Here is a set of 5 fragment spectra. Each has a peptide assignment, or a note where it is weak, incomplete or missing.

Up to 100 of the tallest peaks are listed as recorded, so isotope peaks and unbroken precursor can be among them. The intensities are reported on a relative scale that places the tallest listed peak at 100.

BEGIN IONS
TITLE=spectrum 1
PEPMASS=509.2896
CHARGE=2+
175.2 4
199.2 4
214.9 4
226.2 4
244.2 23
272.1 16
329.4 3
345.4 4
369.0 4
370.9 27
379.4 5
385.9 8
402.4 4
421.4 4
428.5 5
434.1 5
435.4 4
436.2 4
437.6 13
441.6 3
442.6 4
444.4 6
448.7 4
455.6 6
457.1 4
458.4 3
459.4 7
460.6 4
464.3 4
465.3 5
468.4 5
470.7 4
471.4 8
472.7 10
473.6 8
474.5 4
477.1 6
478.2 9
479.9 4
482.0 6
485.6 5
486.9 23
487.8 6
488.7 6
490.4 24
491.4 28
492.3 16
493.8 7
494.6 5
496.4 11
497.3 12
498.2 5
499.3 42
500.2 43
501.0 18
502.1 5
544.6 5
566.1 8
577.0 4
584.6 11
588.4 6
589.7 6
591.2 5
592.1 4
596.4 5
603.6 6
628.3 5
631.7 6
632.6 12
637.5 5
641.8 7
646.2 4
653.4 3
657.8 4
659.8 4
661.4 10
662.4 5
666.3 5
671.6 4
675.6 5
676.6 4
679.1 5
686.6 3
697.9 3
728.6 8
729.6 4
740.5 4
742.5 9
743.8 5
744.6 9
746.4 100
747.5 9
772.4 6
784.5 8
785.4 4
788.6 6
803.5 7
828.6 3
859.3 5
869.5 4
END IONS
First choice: (+57.02)-TLNTEGVVK
Est. probability: 50%
Competing matches: none found
Peak identities: 244.2 = a2, 272.1 = b2, 369.0 = b3-NH3, 500.2 = precursor-H2O^2+, 746.4 = y7, 747.5 = y7 isotope, 772.4 = b7

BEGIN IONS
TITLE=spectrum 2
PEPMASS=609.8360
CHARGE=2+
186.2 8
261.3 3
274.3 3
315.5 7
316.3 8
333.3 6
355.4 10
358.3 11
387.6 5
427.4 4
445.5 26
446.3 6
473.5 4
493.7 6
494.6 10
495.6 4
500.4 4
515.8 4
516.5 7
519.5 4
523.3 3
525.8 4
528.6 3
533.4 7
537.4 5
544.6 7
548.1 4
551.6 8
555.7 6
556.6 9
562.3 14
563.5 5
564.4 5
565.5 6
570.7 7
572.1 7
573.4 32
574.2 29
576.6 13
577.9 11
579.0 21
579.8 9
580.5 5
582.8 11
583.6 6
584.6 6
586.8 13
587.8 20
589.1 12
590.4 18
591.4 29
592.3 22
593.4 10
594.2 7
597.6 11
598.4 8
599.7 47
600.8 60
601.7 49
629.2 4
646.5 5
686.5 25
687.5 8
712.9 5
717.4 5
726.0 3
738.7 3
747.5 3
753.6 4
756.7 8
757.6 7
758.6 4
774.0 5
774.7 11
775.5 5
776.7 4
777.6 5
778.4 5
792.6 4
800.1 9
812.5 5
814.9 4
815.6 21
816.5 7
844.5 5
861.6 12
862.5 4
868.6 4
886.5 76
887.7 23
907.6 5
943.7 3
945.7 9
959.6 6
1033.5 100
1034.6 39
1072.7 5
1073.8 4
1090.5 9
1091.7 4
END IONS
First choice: (+57.02)-KFAELQSPNK
Est. probability: 80%
Competing matches: K(+57.02)FAELQSPNK [5%]
Peak identities, assuming the first: 186.2 = b1, 261.3 = y2, 316.3 = b2-NH3, 333.3 = b2, 358.3 = y3, 427.4 = y4-H2O, 445.5 = y4, 446.3 = y4 isotope, 516.5 = b4-NH3, 533.4 = b4, 573.4 = y5, 600.8 = precursor-H2O^2+, 646.5 = b5, 686.5 = y6, 687.5 = y6 isotope, 774.7 = b6, 775.5 = b6 isotope, 815.6 = y7, 816.5 = y7 isotope, 844.5 = b7-NH3, 861.6 = b7, 862.5 = b7 isotope, 868.6 = y8-H2O, 886.5 = y8, 1033.5 = y9, 1034.6 = y9 isotope, 1072.7 = b9, 1073.8 = b9 isotope

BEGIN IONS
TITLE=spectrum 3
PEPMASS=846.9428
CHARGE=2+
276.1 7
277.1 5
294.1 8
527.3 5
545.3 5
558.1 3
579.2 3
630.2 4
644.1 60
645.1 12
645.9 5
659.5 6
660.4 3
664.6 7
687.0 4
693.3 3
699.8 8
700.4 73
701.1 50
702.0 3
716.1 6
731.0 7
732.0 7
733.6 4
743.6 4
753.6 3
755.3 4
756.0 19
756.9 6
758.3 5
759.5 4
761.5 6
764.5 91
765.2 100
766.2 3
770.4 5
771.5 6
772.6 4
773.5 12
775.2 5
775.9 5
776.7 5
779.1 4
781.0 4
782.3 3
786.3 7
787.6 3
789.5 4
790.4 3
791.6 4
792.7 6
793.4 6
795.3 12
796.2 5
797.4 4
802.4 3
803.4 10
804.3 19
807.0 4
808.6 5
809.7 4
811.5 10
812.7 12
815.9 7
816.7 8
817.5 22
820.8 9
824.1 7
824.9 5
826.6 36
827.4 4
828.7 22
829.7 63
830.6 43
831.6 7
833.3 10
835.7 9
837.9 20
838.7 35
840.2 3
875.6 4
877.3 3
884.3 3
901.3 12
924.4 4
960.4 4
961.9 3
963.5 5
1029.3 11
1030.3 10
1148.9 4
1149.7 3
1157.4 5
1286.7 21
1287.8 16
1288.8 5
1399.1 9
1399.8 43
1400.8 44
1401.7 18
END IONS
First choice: none found

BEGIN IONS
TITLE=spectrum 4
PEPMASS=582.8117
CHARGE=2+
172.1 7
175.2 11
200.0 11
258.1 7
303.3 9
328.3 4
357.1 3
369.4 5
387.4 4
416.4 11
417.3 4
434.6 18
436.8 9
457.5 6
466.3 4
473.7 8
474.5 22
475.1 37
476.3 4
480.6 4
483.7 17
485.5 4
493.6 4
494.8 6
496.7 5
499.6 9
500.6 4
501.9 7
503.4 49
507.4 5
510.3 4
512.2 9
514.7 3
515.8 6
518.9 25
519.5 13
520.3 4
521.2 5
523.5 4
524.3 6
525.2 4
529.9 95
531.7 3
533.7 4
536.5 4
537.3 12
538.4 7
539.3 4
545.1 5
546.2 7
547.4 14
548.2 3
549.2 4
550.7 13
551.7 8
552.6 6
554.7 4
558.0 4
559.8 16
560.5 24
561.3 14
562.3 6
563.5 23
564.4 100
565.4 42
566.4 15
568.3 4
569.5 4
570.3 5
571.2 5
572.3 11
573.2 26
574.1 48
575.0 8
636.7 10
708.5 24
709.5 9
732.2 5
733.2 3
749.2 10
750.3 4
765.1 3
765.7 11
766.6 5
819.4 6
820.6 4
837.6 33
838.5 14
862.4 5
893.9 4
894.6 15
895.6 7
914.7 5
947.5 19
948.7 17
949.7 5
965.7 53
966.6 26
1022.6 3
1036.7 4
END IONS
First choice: (+57.02)-AAQEEYIKR
Est. probability: 75%
Competing matches: none found
Peak identities: 172.1 = a2, 175.2 = y1, 303.3 = y2, 328.3 = b3, 416.4 = y3, 417.3 = y3 isotope, 518.9 = y8^2+, 568.3 = b5-H2O, 574.1 = precursor-H2O^2+, 708.5 = y5, 709.5 = y5 isotope, 749.2 = b6, 750.3 = b6 isotope, 837.6 = y6, 838.5 = y6 isotope, 862.4 = b7, 965.7 = y7, 966.6 = y7 isotope, 1036.7 = y8

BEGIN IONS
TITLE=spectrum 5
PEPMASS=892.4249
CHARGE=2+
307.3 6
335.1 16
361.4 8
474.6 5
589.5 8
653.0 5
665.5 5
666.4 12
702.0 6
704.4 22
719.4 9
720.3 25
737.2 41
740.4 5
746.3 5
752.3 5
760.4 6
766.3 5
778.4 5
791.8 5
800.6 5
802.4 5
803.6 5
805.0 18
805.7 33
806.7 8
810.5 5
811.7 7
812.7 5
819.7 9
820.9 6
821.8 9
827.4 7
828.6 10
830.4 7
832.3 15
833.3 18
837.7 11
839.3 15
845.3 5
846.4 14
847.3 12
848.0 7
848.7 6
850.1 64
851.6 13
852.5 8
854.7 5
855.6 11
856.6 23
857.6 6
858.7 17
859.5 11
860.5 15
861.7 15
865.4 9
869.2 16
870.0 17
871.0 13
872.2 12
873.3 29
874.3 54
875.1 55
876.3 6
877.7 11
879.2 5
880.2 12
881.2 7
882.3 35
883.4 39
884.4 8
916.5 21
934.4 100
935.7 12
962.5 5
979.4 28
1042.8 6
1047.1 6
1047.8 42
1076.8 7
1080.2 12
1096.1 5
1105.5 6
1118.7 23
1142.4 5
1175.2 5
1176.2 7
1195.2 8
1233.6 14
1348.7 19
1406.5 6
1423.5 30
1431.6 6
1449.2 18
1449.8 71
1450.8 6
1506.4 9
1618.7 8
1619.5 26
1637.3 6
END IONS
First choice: (+57.02)-NYTDDAIETDDLTIK
Est. probability: 65%
Competing matches: none found
Peak identities: 307.3 = a2, 335.1 = b2, 361.4 = y3, 589.5 = y5, 666.4 = b5, 704.4 = y6, 719.4 = b6-H2O, 720.3 = b6-NH3, 737.2 = b6, 805.7 = y7, 806.7 = y7 isotope, 832.3 = b7-H2O, 833.3 = b7-NH3, 850.1 = b7, 883.4 = precursor-H2O^2+, 916.5 = y8-H2O, 934.4 = y8, 962.5 = b8-NH3, 979.4 = b8, 1047.8 = y9, 1118.7 = y10, 1233.6 = y11, 1348.7 = y12, 1406.5 = b12-NH3, 1423.5 = b12, 1431.6 = y13-H2O, 1449.8 = y13, 1450.8 = y13 isotope

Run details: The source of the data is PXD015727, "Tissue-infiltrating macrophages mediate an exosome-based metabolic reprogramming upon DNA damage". The origin of the sample is Mus musculus. Digestion of the proteins employed trypsin. Mass spectrometer: LTQ Orbitrap. Fragment m/z values are accurate only to about 0.5.